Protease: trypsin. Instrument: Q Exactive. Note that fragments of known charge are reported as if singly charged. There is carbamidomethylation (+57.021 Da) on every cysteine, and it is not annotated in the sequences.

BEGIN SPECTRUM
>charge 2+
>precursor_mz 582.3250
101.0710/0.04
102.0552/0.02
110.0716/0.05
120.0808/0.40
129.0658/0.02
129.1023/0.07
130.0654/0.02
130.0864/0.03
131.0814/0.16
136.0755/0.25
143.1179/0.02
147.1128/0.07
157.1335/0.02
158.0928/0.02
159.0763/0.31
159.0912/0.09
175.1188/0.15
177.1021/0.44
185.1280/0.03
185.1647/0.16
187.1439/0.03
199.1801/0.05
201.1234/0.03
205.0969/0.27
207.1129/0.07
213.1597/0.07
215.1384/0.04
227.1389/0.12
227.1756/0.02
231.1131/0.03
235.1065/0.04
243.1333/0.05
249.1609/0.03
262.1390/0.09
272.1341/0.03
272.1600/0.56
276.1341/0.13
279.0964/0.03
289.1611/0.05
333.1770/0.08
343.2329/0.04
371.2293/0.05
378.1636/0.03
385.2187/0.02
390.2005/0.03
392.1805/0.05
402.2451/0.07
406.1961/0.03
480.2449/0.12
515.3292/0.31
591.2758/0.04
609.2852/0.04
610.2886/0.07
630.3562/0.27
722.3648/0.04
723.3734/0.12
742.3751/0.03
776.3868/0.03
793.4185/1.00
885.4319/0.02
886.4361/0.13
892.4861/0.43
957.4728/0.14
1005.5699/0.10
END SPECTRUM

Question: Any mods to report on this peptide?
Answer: The answer is no.

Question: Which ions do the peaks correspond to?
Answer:
| m/z | ion |
|---|---|
| 175.1188 | y1 |
| 289.1611 | y2 |
| 402.2451 | y3 |
| 515.3292 | y4 |
| 630.3562 | y5 |
| 793.4185 | y6 |
| 892.4861 | y7 |
| 1005.5699 | y8 |
| 159.0763 | b2 |
| 272.1600 | b3 |
| 371.2293 | b4 |
| 158.0928 | y1-17 |
| 272.1341 | y2-17 |
| 385.2187 | y3-17 |
| 776.3868 | y6-17 |
| 131.0814 | a2 |
| 343.2329 | a4 |
| 157.1335 | internal AL-28 |
| 185.1280 | internal AL |
| 185.1647 | internal LV-28 |
| 199.1801 | internal II-28 |
| 213.1597 | internal LV |
| 227.1756 | internal II |
| 279.0964 | internal YD |
| 378.1636 | internal VYD |
| 392.1805 | internal YDI |
| 136.0755 | imm(Y) |

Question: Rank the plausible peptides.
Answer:
  SALVYDIINR	near certain, 99%

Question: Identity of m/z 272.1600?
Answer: The peak at m/z 272.1600 comes from b3, that is, the first 3 residues (SAL), charge 1+.

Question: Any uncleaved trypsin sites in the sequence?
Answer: No missed cleavages.